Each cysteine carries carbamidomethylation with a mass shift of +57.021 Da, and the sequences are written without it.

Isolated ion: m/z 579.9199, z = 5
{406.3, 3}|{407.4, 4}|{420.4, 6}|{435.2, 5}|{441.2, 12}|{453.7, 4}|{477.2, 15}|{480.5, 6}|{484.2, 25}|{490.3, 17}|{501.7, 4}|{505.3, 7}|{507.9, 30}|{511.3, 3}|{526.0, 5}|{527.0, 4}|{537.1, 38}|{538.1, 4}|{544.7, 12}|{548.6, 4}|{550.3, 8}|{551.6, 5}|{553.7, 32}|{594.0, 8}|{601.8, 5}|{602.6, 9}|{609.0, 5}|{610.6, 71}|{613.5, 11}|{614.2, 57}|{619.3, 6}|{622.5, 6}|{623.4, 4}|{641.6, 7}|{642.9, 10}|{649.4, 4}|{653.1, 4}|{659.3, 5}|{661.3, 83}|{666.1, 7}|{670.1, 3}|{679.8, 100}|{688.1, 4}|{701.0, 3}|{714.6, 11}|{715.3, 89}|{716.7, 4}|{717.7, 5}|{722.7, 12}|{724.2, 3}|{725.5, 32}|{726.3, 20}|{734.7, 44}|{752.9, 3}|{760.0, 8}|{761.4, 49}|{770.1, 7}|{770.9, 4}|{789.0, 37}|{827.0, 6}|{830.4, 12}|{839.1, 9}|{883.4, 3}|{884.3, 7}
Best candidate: DKVNRLIICGGMAFTFLKVLNGMKIG [90%]
PTMs: only the fixed ones | Chemical formula: C130H219N35O33S3 | Error: -2.3 ppm | Explained intensity: 9% | Backbone bonds with an ion: 4 of 25 | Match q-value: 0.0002 | Source protein: Phosphoglycerate kinase (pgk1, O60101) | Protein positions: 226-251 | Measured neutral mass: 2894.563 Da
Peak annotations:
- b13 3+ or b8 2+, 477.2
- y5, 505.3
- y6, 619.3
- b13 2+, 714.6
- y13 2+, 734.7
- b15 2+, 839.1

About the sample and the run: Organism(s): Schizosaccharomyces pombe OY26. Sample conditions: strain: oy26; material: whole cell lysate; extract: in-gel digest with AspN. Proteolytic enzyme: Asp-N. Fragmentation by CID; spectra measured on LTQ Orbitrap Elite. Fragment tolerance: 0.5 m/z.